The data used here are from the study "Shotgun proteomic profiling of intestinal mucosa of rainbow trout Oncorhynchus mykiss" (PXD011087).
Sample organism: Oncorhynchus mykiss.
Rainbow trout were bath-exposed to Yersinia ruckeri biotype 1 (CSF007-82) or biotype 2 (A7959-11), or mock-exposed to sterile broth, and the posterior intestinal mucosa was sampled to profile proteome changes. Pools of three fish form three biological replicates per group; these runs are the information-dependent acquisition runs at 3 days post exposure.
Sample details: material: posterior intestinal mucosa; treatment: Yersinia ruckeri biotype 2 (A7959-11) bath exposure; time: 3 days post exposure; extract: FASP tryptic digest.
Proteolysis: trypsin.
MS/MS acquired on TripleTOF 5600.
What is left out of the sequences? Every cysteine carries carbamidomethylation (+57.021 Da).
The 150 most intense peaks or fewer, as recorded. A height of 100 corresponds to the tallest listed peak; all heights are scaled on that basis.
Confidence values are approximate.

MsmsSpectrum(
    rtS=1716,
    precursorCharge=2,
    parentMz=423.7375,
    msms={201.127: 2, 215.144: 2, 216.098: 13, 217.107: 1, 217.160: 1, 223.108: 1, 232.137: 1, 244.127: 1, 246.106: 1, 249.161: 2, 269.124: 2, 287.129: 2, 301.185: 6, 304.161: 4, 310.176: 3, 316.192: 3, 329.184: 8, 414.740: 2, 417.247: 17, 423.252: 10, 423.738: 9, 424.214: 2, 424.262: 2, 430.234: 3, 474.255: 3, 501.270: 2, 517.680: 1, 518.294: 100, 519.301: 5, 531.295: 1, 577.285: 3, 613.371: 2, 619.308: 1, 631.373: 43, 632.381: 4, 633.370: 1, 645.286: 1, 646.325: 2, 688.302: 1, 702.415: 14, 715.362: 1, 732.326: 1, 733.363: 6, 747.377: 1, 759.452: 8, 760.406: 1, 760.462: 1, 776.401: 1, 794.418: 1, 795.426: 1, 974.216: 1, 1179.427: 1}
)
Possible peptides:
1. QSLTELR (more likely than not)
Observed mass: 845.460 Da
Matched peaks:
| m/z | ion |
|---|---|
| 216.098 | b2 |
| 301.185 | a3 |
| 316.192 | y5^2+ |
| 329.184 | b3 |
| 414.740 | precursor-18^2+ |
| 417.247 | y3 |
| 423.738 | precursor^2+ |
| 430.234 | b4 |
| 501.270 | y4-17 |
| 518.294 | y4 |
| 519.301 | y4 isotope |
| 613.371 | y5-18 |
| 631.373 | y5 |
| 632.381 | y5 isotope |